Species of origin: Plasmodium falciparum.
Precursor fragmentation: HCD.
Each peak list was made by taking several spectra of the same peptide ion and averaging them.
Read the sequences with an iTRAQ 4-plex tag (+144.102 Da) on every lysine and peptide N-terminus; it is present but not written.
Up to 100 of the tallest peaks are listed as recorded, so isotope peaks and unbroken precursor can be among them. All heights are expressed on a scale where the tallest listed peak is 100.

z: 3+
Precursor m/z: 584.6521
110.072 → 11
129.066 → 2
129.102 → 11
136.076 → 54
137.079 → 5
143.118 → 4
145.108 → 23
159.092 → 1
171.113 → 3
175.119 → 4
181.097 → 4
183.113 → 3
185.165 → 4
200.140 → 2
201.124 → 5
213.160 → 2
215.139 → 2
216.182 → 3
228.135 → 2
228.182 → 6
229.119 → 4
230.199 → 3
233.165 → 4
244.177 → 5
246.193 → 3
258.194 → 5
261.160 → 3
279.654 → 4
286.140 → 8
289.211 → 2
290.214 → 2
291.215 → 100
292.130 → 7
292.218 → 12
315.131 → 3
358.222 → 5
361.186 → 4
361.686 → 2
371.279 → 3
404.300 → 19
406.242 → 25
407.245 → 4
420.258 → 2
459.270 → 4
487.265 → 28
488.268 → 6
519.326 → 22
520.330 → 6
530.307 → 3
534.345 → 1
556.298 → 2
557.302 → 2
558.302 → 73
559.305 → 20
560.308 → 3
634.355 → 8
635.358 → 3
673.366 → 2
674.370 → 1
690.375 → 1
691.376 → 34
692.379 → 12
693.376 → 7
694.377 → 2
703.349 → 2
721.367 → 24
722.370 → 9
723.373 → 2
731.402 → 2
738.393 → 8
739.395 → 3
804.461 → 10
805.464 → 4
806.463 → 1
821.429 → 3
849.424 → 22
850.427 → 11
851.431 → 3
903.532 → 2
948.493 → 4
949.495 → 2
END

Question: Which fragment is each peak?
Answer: 291.22 = y1+ +K | 406.24 = y2+ +D | 519.33 = y3+ +I | 634.36 = y4+ +D | 691.38 = y5+ +G | 804.46 = y6+ +L | 903.53 = y7+ +V | 244.18 = b1+ +V | 358.22 = b2+ +N | 487.27 = b3+ +E | 558.30 = b4+ +A | 721.37 = b5+ +Y | 849.42 = b6+ +Q | 948.49 = b7+ +V | 673.37 = y5-H2O+ | 703.35 = b5-H2O+ | 216.18 = a1+ | 459.27 = a3+ | 530.31 = a4+ | 693.38 = a5+ | 821.43 = a6+ | 143.12 = int LG-CO | 171.11 = int LG | 185.17 = int VL-CO | 200.14 = int QV-CO | 201.12 = int DI-CO | 213.16 = int VL | 228.14 = int QV | 229.12 = int DI | 286.14 = int LGD | 292.13 = int YQ | 315.13 = int NEA | 136.08 = imm Y | 145.11 = cleaved tag | 137.08 = imm Y iso1 | 292.22 = y1+ iso1 | 407.25 = y2+ iso1 | 488.27 = b3+ iso1 | 520.33 = y3+ iso1 | 559.31 = b4+ iso1 | 560.31 = b4+ iso2 | 635.36 = y4+ iso1 | 674.37 = y5-H2O+ iso1 | 692.38 = y5+ iso1 | 694.38 = a5+ iso1 | 722.37 = b5+ iso1 | 723.37 = b5+ iso2 | 805.46 = y6+ iso1 | 806.46 = y6+ iso2 | 850.43 = b6+ iso1 | 851.43 = b6+ iso2 | 949.50 = b7+ iso1

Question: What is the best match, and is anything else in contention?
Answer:
1. VNEAYQVLGDIDK | secure

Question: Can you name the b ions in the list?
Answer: b1, b2, b3, b4, b5, b6 and b7.

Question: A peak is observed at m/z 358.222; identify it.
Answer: Identity of m/z 358.222: b2+ - the first 2 residues (VN), charge 1+.